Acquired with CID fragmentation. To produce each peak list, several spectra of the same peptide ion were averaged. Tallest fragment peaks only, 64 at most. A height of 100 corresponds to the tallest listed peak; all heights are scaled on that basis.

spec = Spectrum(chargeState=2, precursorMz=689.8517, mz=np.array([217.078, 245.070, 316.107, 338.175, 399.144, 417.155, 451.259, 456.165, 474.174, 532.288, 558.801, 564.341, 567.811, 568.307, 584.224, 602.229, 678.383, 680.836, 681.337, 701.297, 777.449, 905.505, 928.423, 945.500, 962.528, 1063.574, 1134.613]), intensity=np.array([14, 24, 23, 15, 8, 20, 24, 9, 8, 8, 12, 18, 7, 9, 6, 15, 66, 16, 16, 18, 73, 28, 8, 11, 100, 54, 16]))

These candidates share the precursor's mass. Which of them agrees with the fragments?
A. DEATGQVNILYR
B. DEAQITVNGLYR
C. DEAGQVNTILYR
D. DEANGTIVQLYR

A: DEATGQVNILYR. Matches among the b and y ions: 18 for A, 9 for B, 10 for C and 11 for D.

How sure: 0.99
Peak annotations:
| m/z | ion |
|---|---|
| 217.078 | a2 |
| 245.070 | b2 |
| 316.107 | b3 |
| 338.175 | y2 |
| 399.144 | b4-H2O |
| 417.155 | b4 |
| 451.259 | y3 |
| 456.165 | b5-H2O |
| 474.174 | b5 |
| 532.288 | y9++ |
| 558.801 | y10-H2O++ |
| 564.341 | y4 |
| 567.811 | y10++ |
| 568.307 | y10++ 13C |
| 584.224 | b6-H2O |
| 602.229 | b6 |
| 678.383 | y5 |
| 680.836 | prec-H2O++ |
| 681.337 | prec-NH3++ |
| 701.297 | b7 |
| 777.449 | y6 |
| 905.505 | y7 |
| 928.423 | b9 |
| 945.500 | y8-NH3 |
| 962.528 | y8 |
| 1063.574 | y9 |
| 1134.613 | y10 |